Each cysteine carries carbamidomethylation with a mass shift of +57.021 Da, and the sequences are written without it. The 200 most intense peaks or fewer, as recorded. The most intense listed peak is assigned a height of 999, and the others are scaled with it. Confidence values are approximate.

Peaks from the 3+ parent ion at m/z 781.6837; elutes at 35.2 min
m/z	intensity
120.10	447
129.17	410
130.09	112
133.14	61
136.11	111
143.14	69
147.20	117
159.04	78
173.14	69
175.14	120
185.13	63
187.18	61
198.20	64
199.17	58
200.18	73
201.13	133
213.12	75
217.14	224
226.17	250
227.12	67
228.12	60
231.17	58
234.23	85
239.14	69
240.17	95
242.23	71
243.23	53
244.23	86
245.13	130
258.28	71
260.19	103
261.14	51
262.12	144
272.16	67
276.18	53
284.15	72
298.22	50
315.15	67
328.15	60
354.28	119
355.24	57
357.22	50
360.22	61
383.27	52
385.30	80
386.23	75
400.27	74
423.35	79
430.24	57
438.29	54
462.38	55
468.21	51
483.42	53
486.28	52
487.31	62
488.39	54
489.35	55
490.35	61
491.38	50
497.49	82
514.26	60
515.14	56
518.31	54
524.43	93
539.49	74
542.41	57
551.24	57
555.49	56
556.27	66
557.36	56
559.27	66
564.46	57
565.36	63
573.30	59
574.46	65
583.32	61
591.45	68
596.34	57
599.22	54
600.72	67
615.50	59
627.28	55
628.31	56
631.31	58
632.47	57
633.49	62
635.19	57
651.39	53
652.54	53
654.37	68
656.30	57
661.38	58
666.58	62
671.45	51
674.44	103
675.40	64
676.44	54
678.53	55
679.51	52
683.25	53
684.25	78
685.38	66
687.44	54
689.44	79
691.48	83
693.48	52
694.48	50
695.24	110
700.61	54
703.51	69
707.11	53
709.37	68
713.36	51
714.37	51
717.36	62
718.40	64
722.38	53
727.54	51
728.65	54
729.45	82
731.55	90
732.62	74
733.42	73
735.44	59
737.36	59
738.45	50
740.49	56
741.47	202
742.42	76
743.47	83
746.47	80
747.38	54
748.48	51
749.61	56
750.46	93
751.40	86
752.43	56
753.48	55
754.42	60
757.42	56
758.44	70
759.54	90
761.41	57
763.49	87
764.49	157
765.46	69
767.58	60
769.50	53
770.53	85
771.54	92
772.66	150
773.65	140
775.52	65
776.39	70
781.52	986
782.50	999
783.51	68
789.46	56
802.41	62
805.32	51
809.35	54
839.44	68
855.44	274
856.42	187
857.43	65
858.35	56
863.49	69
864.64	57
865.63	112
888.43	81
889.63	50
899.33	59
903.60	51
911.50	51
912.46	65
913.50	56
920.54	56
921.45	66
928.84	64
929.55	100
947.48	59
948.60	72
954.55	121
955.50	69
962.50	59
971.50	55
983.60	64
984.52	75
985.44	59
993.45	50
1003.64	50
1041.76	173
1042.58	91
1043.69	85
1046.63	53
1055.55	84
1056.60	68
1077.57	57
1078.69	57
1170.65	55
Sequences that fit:
* FNPQKPGCDEDTVNGCTYLK | near certain
Modified residues: only the fixed ones
Calculated mass: 2342.0307 Da
Intensity explained: 18%
Backbone bonds with an ion: 12 of 19
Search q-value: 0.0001
Interpreted peaks: 120.10 imm. F | 129.17 y1-H2O | 855.44 y7 | 741.47 y6 | 856.42 y7 M+1 | 1041.76 y18²⁺ | 262.12 b2 | 954.55 y8 | 147.20 y1 | 136.11 imm. Y | 260.19 y2 | 524.43 y4 | 244.23 b2-H2O or b4²⁺ | 1055.55 y9 | 423.35 y3 | 742.42 y6 M+1 | 955.50 y8 M+1 | 1056.60 y9 M+1 | 487.31 b4 | 1170.65 y10 | 769.50 b7 | 911.50 b8-H2O

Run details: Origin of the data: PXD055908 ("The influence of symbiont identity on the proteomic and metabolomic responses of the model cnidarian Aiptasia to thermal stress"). Taxonomy: Exaiptasia diaphana. Recorded for this sample: material: host tissue fraction (symbionts removed). Enzyme used for proteolysis: trypsin. Spectra were recorded on Orbitrap Fusion Lumos using HCD fragmentation. Fragment m/z values are accurate only to about 0.5.